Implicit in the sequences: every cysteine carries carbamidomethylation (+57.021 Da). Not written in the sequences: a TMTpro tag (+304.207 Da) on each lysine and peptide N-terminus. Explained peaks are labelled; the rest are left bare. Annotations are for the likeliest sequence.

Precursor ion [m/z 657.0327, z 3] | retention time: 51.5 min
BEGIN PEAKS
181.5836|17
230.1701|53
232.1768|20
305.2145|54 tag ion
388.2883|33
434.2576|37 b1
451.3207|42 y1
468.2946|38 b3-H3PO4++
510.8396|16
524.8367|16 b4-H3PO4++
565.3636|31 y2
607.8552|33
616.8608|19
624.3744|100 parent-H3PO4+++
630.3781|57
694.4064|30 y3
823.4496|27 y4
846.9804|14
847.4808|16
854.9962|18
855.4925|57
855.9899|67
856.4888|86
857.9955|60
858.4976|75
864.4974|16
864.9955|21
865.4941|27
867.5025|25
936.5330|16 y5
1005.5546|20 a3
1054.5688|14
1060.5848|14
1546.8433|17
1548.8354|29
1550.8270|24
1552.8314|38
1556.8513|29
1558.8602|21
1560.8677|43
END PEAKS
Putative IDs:
1. EKS[Phospho]IEENK (confidence 99%)
Mods: phosphorylation on S3 | Formula: C64[13C]21H145N14[15N]6O29P | Calculated monoisotopic mass: 1968.0751 Da | Precursor error: +0.6 ppm | Intensity explained: 30% | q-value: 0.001 | Source protein: Alanine--tRNA ligase (PF3D7_1367700, Q8ID31) | Protein positions: 925-932 | Taxon: Plasmodium falciparum | Order not fixed by the main ion series: K2-S3

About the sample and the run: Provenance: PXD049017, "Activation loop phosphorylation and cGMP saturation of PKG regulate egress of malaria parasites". Organism(s): Plasmodium falciparum 3D7. Recorded for this sample: strain: 3D7; material: schizonts; treatment: compound 2 for 2 h then washout for 15 min; extract: phosphopeptides (SMOAC TiO2 and Fe-NTA), high pH reversed-phase fraction; tmt mix: PKG-GFP control, pkg T695A and pkg T695E lines (rapamycin treated), 3 biological x 2 technical replicates; fraction: 4. The protease used was trypsin. How were the spectra acquired? On Orbitrap Eclipse, using HCD.